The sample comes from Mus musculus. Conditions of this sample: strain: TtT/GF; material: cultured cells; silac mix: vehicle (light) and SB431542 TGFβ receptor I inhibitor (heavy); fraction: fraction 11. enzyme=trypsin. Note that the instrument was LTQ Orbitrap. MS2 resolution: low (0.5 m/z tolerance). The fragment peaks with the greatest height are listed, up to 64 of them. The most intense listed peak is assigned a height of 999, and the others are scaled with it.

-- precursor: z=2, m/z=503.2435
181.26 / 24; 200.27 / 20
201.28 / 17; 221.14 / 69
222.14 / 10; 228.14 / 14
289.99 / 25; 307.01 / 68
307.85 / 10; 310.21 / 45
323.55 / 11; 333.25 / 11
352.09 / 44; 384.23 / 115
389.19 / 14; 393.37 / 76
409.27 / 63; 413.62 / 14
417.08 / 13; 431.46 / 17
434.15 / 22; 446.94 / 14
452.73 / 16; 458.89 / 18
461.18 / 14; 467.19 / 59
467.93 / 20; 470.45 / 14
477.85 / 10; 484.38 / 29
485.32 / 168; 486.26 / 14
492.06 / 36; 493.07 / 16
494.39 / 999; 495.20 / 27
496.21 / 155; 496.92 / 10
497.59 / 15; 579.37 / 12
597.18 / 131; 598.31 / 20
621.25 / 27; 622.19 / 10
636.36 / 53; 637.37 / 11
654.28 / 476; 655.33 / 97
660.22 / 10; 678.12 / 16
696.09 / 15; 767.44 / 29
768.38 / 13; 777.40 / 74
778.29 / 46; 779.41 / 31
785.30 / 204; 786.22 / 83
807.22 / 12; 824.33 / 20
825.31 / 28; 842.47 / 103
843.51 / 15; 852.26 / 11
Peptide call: YGMGTSVER(+6.02) - 99%
Elemental formula: C35[13C]6H66N12O15S | Calculated mass: 1004.4693 Da | Mass error: +3.2 ppm | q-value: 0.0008 | Species: Mus musculus
Fragment assignments:
181.26 y1
310.21 y2
496.21 y4
654.28 y6
785.30 y7
393.37 y7 2+
842.47 y8
221.14 b2
352.09 b3
636.36 y6-H2O
767.44 y7-H2O
384.23 y7-H2O 2+
492.06 b5-H2O
597.18 b6 or y5
494.39 precursor-H2O 2+
493.07 b5-H2O M+1
637.37 y6-H2O M+1
655.33 y6 M+1
768.38 y7-H2O M+1
786.22 y7 M+1
843.51 y8 M+1